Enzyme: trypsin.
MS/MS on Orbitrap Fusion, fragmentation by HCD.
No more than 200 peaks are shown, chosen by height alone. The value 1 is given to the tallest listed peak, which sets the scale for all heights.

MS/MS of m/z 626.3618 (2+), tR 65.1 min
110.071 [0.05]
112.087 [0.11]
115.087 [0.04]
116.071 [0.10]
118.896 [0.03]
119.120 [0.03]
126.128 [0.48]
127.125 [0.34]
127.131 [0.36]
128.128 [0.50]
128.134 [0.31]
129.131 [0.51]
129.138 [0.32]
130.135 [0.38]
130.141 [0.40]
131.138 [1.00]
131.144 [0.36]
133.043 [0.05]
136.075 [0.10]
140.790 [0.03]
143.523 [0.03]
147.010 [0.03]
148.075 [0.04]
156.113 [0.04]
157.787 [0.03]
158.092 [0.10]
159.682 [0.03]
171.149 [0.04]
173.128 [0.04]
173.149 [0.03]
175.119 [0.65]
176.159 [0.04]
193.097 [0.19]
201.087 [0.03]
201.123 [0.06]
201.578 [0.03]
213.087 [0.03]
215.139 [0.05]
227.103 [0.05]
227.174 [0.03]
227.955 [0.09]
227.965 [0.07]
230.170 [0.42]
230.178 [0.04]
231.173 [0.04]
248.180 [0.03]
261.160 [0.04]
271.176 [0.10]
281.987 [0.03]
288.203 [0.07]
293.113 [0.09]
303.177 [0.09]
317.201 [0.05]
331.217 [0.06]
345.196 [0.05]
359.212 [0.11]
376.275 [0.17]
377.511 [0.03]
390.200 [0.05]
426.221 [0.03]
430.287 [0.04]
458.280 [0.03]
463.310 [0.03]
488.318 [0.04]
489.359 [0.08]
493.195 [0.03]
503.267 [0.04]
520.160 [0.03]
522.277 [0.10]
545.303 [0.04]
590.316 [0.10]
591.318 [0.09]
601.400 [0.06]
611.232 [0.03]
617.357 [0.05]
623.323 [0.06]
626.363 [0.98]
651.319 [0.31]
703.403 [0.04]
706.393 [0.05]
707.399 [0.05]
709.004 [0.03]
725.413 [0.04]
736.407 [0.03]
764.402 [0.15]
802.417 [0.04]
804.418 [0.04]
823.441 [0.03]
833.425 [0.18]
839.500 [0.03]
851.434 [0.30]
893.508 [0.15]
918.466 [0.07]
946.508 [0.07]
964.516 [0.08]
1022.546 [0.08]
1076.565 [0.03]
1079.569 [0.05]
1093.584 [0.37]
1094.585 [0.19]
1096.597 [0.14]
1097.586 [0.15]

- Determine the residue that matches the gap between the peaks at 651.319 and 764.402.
  With a residue mass of 113.084, leucine or isoleucine (L/I) matches the gap of 113.083.

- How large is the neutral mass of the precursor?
  1250.709 Da, calculated as (m/z − 1.00728) × 2.

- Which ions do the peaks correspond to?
  y1 at 175.119; y2 at 288.203; y4 at 488.318; y5 at 601.400; y7 at 893.508; b1 at 359.212; b2 at 522.277; b3 at 651.319; b4 at 764.402; b5 at 851.434; b6 at 964.516; y1-NH3 at 158.092; y2-NH3 at 271.176; b5-H2O at 833.425; b6-H2O at 946.508; a1 at 331.217; a3 at 623.323; a4 at 736.407; a5 at 823.441; parent-H2O^2+ at 617.357; parent^2+ at 626.363; imm. R-NH3 at 112.087; imm. Y at 136.075; tag ion at 230.170; reporter ion at 126.128; reporter ion at 127.125; reporter ion at 127.131; reporter ion at 128.128; reporter ion at 128.134; reporter ion at 129.131; reporter ion at 129.138; reporter ion at 130.135; reporter ion at 130.141; reporter ion at 131.138; reporter ion at 131.144; tag ion isotope at 231.173

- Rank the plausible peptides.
  [TMT6plex]-EYEISLIR
Chance of being right: 0.99

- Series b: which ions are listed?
  b1, b2, b3, b4, b5 and b6.